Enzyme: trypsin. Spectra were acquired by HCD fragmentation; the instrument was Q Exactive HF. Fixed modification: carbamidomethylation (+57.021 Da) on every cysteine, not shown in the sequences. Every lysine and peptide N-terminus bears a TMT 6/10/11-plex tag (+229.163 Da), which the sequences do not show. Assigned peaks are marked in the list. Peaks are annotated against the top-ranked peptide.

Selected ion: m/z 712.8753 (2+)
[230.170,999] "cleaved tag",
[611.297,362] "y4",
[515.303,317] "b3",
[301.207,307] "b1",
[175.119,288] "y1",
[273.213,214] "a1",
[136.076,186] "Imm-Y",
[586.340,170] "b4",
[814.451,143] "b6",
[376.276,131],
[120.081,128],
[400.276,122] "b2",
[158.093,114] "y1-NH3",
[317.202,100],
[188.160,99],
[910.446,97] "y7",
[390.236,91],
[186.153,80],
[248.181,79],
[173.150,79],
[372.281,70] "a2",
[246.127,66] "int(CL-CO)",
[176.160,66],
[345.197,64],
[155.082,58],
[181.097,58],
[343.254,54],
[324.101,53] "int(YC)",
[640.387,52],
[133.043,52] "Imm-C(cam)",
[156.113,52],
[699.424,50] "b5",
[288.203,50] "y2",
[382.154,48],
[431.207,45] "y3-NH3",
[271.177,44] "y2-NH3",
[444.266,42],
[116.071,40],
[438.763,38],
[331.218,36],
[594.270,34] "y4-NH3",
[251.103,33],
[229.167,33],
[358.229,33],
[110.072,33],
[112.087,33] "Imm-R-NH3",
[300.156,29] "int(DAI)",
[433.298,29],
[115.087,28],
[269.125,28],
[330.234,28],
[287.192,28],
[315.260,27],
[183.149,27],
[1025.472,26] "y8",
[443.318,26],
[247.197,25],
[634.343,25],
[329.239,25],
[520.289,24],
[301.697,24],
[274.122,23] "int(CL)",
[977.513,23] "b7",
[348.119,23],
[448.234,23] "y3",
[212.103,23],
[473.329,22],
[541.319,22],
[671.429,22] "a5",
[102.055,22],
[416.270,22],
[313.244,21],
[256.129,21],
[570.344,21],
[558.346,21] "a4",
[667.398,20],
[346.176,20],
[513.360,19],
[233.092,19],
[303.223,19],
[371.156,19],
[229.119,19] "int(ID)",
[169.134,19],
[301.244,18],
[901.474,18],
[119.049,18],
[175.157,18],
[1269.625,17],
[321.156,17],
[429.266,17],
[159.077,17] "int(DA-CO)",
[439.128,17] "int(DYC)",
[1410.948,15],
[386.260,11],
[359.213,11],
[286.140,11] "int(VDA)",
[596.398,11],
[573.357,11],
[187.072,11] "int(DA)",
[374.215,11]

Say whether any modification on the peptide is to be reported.
None to report.

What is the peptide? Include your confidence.
AVDAIDYCLR
Match confidence: 99%

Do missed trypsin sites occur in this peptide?
None present.

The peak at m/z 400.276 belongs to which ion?
m/z 400.276: b2, the first 2 residues (AV), charge 1+.

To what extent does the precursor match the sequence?
Theoretical m/z 712.8739; mass error +2.0 ppm.

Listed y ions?
y1, y2, y3, y4, y7 and y8.